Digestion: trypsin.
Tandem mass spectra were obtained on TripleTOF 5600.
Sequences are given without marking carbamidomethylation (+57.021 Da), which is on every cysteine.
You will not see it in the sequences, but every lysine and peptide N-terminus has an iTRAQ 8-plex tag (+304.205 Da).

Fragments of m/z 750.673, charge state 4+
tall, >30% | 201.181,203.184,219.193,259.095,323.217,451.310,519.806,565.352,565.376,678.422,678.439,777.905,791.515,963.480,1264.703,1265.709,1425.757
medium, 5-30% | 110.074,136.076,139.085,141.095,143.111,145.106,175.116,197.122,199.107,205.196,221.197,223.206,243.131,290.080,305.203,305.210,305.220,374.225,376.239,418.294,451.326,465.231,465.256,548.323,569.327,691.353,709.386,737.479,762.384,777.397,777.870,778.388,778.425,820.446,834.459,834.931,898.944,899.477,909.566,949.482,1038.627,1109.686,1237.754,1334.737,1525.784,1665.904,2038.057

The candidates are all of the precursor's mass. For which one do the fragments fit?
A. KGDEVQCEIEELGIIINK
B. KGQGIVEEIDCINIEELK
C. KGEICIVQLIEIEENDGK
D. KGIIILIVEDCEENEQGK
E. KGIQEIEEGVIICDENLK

A.

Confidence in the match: confident, 99%
Marked peaks:
451.326 y(1)
565.352 y(2)
678.439 y(3)
791.515 y(4)
909.566 b(3)
519.806 b(4)(2+)
1265.709 b(6)
1425.757 b(7)
777.905 b(8)(2+)
834.459 b(9)(2+)
963.480 b(11)(2+)
305.210 tag ion